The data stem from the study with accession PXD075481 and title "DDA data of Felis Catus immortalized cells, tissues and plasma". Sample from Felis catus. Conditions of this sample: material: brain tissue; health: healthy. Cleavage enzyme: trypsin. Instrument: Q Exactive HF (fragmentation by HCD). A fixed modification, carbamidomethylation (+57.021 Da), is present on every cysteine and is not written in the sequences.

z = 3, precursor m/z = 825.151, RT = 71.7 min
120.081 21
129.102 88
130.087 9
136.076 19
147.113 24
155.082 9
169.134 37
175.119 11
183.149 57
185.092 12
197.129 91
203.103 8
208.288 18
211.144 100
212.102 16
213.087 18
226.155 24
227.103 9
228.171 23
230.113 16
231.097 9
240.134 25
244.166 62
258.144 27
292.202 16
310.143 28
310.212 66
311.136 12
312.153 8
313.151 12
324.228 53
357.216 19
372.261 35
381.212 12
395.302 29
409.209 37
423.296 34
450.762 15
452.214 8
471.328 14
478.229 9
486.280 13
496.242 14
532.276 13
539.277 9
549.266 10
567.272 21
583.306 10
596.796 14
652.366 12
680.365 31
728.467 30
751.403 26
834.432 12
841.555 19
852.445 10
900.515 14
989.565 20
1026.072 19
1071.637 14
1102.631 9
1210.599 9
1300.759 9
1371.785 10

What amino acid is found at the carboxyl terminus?
Lysine, i.e. K.

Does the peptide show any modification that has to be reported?
The answer is no.

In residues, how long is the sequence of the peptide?
24 amino acid residues.

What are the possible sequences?
VPLLPPDVSALATQTEIGSIVKPK
Confidence: 99%

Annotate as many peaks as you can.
[(129.102, "y1-H2O"), (130.087, "y1-NH3"), (147.113, "y1"), (169.134, "a2"), (197.129, "b2"), (226.155, "y2-H2O"), (240.134, "internal VSA-H2O"), (244.166, "y2"), (258.144, "internal VSA"), (292.202, "b3-H2O"), (310.212, "b3"), (312.153, "internal PDV"), (324.228, "internal PLL"), (357.216, "internal ALAT"), (372.261, "y3"), (395.302, "a4"), (409.209, "internal PPDV"), (423.296, "b4"), (471.328, "y4"), (496.242, "internal PPDVS"), (583.306, "internal PDVSAL"), (728.467, "y7"), (841.555, "y8"), (900.515, "b9-H2O"), (989.565, "b10"), (1026.072, "y20^2"), (1071.637, "y10"), (1300.759, "y12"), (1371.785, "y13")]

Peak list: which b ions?
b2, b3, b4 and b10.

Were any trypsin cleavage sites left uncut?
Missed sites: 0.